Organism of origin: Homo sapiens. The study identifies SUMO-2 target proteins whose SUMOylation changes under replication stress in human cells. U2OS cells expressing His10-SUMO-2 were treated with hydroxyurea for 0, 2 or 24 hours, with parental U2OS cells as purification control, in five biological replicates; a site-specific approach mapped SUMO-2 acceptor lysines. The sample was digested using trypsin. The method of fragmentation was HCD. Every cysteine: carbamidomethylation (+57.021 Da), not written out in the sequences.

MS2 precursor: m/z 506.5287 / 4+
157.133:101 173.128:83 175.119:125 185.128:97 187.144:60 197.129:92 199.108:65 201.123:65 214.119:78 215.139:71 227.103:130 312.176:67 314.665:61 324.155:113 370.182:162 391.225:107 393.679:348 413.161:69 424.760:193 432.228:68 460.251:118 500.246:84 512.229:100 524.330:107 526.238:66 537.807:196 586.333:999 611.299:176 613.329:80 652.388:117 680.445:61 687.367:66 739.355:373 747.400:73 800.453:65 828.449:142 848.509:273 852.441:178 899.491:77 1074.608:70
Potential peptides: {"M(+15.99)QHVVQLPPEPVQVLHR": "99%"}
Calculated mass: 2022.0833 Da
Intensity explained: 67%
Bond coverage: 11 of 16
Protein match: DNA-binding protein SATB2 (SATB2, Q9UPW6)
Organism: Homo sapiens
Neutral mass: 2022.086 Da
Identified fragments:
y10(2+): 586.333
b6: 739.355
y7: 848.509
y9(2+): 537.807
y7(2+): 424.760
b7: 852.441
b5: 611.299
b6(2+): 370.182
PE internal: 227.103
y1: 175.119
y5: 652.388
PPE internal: 324.155
y10(3+): 391.225
y4: 524.330
b4: 512.229
PV internal: 197.129
y9: 1074.608
b3: 413.161
y2: 312.176
PE-CO internal: 199.108